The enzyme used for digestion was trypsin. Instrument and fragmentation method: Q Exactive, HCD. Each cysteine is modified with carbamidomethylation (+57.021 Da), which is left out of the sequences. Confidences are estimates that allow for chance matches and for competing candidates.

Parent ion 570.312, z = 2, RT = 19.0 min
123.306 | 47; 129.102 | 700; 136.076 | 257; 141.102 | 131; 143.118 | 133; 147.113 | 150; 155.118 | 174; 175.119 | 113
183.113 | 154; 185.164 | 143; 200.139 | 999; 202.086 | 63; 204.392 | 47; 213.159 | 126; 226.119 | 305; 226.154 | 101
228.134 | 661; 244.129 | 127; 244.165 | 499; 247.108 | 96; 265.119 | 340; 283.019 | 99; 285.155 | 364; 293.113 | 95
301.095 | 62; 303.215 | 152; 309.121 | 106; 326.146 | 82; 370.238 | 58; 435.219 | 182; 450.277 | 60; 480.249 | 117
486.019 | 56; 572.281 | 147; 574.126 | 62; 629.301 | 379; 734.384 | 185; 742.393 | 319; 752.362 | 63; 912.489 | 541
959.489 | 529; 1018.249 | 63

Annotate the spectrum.
mz,ion
129.102,y1-H2O
147.113,y1
200.139,a2
228.134,b2
285.155,b3
435.219,y5
572.281,y6
629.301,y7
742.393,y8
912.489,y10

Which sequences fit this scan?
  NIGIIGHSGSGK, probability 99%

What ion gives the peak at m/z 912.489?
Identity of m/z 912.489: y10 - the last 10 residues (GIIGHSGSGK), charge 1+.